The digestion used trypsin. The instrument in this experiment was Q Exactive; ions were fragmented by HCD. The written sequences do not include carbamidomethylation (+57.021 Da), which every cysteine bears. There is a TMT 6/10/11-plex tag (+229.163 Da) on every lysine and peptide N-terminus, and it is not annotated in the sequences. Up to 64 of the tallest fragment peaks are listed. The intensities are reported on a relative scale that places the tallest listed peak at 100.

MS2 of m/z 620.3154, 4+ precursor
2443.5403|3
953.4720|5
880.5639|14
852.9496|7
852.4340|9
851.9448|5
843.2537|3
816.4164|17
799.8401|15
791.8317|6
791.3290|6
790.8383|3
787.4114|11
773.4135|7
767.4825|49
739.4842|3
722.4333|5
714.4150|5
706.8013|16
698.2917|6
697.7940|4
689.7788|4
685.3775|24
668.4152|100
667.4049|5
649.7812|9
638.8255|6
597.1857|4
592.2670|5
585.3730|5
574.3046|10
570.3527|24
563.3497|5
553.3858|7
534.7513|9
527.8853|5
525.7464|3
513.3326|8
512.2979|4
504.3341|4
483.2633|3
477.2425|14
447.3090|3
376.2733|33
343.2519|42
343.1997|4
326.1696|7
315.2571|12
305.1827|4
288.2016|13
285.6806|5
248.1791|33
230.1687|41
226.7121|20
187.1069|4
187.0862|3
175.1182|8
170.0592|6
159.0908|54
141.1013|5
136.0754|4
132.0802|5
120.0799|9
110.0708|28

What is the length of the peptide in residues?
Length: 17 residues.

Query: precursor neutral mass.
Evaluating 4 × (m/z − 1.00728) gives 2477.232 Da.

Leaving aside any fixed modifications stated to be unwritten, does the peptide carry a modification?
No, there is none to report.

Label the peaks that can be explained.
110.07 H immonium | 159.09 W immonium | 230.17 intact tag | 285.68 y3++ | 315.26 a1 | 326.17 internal PLD | 343.25 b1 | 376.27 y1 | 477.24 y6++ | 513.33 y2 | 525.75 y7-H2O++ | 534.75 y7++ | 553.39 b3 | 570.35 y3 | 592.27 y8++ | 649.78 y9++ | 668.42 b4 | 685.38 y4 | 697.79 y10-H2O++ | 698.29 y10-NH3++ | 706.80 y10++ | 739.48 a5 | 767.48 b5 | 790.84 y11-H2O++ | 791.33 y11-NH3++ | 791.83 y11-NH3++ isotope | 799.84 y11++ | 816.42 y5 | 880.56 b6 | 953.47 y6

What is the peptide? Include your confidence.
IPLDVIWNDDDHMDGHK (almost certain, 99%)